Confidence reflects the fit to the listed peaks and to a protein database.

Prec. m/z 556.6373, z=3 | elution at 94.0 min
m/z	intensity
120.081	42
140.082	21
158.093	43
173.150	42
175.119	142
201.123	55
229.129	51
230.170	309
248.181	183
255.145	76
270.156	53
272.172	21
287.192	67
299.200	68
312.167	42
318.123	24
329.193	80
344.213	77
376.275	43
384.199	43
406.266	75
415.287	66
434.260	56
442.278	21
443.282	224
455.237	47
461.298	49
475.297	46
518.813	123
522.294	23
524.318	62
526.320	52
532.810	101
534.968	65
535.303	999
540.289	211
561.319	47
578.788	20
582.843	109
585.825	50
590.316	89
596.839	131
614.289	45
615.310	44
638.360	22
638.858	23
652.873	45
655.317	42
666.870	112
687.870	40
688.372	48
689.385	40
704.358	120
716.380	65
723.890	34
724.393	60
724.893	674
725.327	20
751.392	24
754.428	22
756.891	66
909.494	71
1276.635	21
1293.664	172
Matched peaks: {"y1 +R": 175.119, "y2 +P": 272.172, "y3 +G": 329.193, "b1 +(tmt)-G": 287.192, "b2 +F": 434.260, "b3 +T": 535.303, "b5^2+ +GK(tmt)": 475.297, "b6^2+ +D": 532.810, "b7^2+ +G": 561.319, "b8^2+ +A": 596.839, "y1-NH3": 158.093, "y2-NH3": 255.145, "y3-NH3": 312.167, "y6-CH4SO": 540.289, "y7-CH4SO": 655.317, "a2": 406.266, "immonium F": 120.081, "intact tag": 230.170}
Proposed peptides:
1. (tmt)-GFTGK(tmt)DGAM(ox)GPR (0.99)
Modified residues: a TMT 6/10/11-plex tag on the N-terminus, a TMT 6/10/11-plex tag on K5 and oxidation on M9; Chemical formula: C66[13C]8H120N18[15N]2O21S; Precursor mass error: +2.0 ppm; Share of listed intensity explained: 42%; Bond coverage: 10 of 11; Protein: Collagen alpha-1(XII) chain (COL12A1, Q99715); Neutral mass: 1666.890 Da; Residues the ladder does not order: G4-K5

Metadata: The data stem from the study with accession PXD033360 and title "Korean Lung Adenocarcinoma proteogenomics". The sample was prepared from Homo sapiens. Recorded for this sample: material: lung tissue; clinical group: never-smoker lung adenocarcinoma without EGFR or ALK alteration; extract: tryptic peptides, high-pH reversed-phase fraction, global proteome; fraction: 11. Proteins were subjected to digestion with trypsin. Fragmentation was carried out by HCD, with Q Exactive as the instrument.